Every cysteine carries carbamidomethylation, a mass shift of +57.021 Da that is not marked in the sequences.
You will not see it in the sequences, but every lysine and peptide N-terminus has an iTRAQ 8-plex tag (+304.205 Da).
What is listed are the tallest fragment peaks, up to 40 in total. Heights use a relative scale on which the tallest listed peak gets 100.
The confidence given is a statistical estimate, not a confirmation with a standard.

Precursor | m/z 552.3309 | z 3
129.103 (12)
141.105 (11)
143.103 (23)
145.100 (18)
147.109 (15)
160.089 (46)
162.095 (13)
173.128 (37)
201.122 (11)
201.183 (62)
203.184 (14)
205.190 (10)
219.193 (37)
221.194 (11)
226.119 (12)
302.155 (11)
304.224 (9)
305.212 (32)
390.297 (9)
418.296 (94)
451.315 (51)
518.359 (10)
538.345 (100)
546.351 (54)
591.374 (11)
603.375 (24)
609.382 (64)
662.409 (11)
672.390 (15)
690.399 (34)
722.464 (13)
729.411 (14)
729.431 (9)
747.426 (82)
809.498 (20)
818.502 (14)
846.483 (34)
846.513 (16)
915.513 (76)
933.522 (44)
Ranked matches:
* LQGSGVSLASK (firm)
Modified residues: only the fixed ones
Calculated mass: 1653.9875 Da
Error: -10.0 ppm
Cleavages seen: 10 of 10
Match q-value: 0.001
Protein's organism: Mus musculus
Measured neutral mass: 1653.971 Da
Order not shown by the fragments: none
Labelled peaks: y2 (538.35); b1 (418.30); b5 (747.43); b7-H2O (915.51); y3 (609.38); b2 (546.35); y1 (451.32); b7 (933.52); int SL-CO (173.13); b6 (846.48); b4 (690.40); tag ion (305.21); b3 (603.38); y5 (809.50); b4-H2O (672.39); b5-H2O (729.41); a6 (818.50); y4 (722.46); y3-H2O (591.37); int SL (201.12); a4 (662.41); a2 (518.36); a1 (390.30)

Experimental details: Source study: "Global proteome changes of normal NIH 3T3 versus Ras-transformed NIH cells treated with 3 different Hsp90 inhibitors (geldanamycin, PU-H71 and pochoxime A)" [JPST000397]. Species of origin: Mus musculus. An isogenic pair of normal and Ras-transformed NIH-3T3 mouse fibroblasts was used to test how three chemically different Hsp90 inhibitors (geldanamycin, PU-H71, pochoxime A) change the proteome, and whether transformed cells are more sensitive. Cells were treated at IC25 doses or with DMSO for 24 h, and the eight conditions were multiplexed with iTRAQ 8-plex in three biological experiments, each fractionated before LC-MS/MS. Conditions of this sample: material: cultured fibroblast cells; time: 24 h treatment; medium: DMEM with 10% fetal bovine serum; mixed in run: normal NIH-3T3 and Ras-transformed NIH-3T3 cells treated with vehicle (DMSO), geldanamycin, PU-H71 or pochoxime A. Digest: trypsin. Instrument of acquisition: TripleTOF 5600.